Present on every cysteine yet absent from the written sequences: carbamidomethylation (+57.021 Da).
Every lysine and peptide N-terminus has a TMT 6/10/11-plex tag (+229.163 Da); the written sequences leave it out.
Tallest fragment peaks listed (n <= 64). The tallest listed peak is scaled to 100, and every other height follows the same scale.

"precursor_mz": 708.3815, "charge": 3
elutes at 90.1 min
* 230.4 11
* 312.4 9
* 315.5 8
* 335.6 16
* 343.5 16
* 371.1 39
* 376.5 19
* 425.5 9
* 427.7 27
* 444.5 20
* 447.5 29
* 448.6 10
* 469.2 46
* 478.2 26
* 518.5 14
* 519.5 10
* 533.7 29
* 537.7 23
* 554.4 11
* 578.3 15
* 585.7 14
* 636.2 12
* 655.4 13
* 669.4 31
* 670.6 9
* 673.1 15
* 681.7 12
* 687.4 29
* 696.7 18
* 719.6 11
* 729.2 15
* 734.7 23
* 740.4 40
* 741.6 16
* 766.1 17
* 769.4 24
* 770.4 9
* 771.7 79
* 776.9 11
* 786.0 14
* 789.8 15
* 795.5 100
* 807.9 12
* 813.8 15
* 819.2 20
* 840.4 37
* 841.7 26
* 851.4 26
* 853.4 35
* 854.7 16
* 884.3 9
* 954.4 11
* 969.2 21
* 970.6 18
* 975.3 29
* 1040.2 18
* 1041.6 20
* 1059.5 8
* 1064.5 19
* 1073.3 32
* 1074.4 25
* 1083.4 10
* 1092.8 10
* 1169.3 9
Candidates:
#1 TLPQALTEAEANTEIHR	almost certain
PTMs: only the fixed ones
Molecular formula: C88[13C]4H152N25[15N]O31
Monoisotopic mass: 2122.1221 Da
Backbone bonds with an ion: 10 of 16
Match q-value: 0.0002
From protein: Zinc finger protein ZFPM1 (ZFPM1, Q8IX07)
Residues: 151-167
Labelled peaks:
mz,ion
444.5,b2
554.4,y4
585.7,y10 2+
636.2,y11 2+
655.4,y5
669.4,b4
670.6,b4 isotope
740.4,b5
769.4,y6
770.4,y6 isotope
840.4,y7
853.4,b6
954.4,b7
975.3,b16 2+

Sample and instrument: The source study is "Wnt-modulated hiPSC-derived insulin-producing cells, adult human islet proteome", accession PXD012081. The sample was prepared from Homo sapiens. Conditions of this sample: run type: fraction series; material: hiPSC-derived pancreatic endocrine cells and adult pancreatic islets (mixed in TMT pool); extract: basic pH reversed-phase peptide fraction. Peptides were generated by digestion with trypsin. Run on Orbitrap Fusion, fragmented with CID. The fragment scans are low resolution (about ±0.5 m/z).